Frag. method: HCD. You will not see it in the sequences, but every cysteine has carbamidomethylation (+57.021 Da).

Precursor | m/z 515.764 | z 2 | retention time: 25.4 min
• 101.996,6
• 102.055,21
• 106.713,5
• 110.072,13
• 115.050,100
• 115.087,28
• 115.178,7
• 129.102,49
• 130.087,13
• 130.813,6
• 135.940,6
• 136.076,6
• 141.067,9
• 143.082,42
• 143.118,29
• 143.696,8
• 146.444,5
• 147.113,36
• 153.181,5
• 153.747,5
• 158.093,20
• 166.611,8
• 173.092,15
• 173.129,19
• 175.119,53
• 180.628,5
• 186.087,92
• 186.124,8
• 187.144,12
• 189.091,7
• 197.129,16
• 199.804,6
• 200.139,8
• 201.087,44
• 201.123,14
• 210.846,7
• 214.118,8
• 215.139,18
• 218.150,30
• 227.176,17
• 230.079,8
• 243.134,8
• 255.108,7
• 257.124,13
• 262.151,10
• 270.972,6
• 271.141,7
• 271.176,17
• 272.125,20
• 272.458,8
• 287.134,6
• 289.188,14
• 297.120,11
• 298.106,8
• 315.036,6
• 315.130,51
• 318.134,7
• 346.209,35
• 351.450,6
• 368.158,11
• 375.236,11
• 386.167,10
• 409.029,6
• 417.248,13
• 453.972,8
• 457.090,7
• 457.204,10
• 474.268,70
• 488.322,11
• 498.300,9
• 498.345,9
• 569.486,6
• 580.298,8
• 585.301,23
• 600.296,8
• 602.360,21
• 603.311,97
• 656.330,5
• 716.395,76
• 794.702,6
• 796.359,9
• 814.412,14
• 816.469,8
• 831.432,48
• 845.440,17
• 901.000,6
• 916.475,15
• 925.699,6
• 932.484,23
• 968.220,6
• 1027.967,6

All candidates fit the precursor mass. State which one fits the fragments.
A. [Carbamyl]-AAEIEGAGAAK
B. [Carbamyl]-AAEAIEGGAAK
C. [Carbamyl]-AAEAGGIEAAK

A, [Carbamyl]-AAEIEGAGAAK. The b and y ion matches total 13 for A, 11 for B and 10 for C.

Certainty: confident
Ion assignments: [(102.055, "immonium E"), (115.050, "b1"), (115.087, "int AA-CO"), (129.102, "y1-H2O"), (130.087, "y1-NH3"), (143.082, "int AA"), (147.113, "y1"), (158.093, "a2"), (173.092, "int AE-CO"), (186.087, "b2"), (200.139, "y2-H2O"), (201.087, "int AE"), (201.123, "y2-NH3"), (215.139, "int EI-CO"), (218.150, "y2"), (243.134, "int EI"), (257.124, "int GAGA"), (271.141, "int AGAA"), (271.176, "y3-H2O"), (287.134, "a3"), (289.188, "y3"), (297.120, "b3-H2O"), (315.130, "b3"), (346.209, "y4"), (417.248, "y5"), (474.268, "y6"), (585.301, "y7-H2O"), (603.311, "y7"), (716.395, "y8"), (845.440, "y9"), (916.475, "y10")]